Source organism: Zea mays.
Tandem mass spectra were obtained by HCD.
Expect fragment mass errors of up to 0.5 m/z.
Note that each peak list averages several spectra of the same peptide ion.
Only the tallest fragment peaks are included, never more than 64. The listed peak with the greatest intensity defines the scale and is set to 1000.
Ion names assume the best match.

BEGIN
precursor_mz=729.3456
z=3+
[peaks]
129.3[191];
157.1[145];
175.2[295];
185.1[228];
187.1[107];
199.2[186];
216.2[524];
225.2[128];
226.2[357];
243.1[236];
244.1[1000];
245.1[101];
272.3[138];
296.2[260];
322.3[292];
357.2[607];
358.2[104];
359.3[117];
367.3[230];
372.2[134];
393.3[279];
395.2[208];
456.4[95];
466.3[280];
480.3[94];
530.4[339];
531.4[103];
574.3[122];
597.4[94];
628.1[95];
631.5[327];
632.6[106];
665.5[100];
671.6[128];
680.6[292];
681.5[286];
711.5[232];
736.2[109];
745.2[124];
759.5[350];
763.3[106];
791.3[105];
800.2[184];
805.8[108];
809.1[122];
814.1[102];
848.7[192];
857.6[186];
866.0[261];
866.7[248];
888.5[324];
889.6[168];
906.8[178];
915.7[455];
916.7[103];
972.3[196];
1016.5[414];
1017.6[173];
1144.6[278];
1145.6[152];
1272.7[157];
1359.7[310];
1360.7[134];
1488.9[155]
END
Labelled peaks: 244.1 is b2 | 357.2 is b3 | 216.2 is a2 | 915.7 is y15 2+ | 1016.5 is y8 | 226.2 is b2-H2O | 759.5 is y6 | 530.4 is y4 | 631.5 is y5 | 888.5 is y7 | 1359.7 is y11 | 175.2 is y1 | 680.6 is y11 2+ | 322.3 is y2 | 393.3 is y3 | 1144.6 is y9 | 866.0 is y14 2+ | 972.3 is y16 2+ | 1017.6 is y8 isotope | 889.6 is y7 isotope | 1272.7 is y10 | 1488.9 is y12 | 1145.6 is y9 isotope | 1360.7 is y11 isotope | 671.6 is y11-H2O 2+ | 745.2 is y12 2+ | 809.1 is y13 2+ | 632.6 is y5 isotope | 358.2 is b3 isotope | 531.4 is y4 isotope | 456.4 is b4
Best match: NEIVNQESQQQEQTHAFR
Conf.: 99%
Formula: C90H140N30O34; Theoretical neutral mass: 2185.0148 Da; Residues whose order the peaks leave open: N1-E2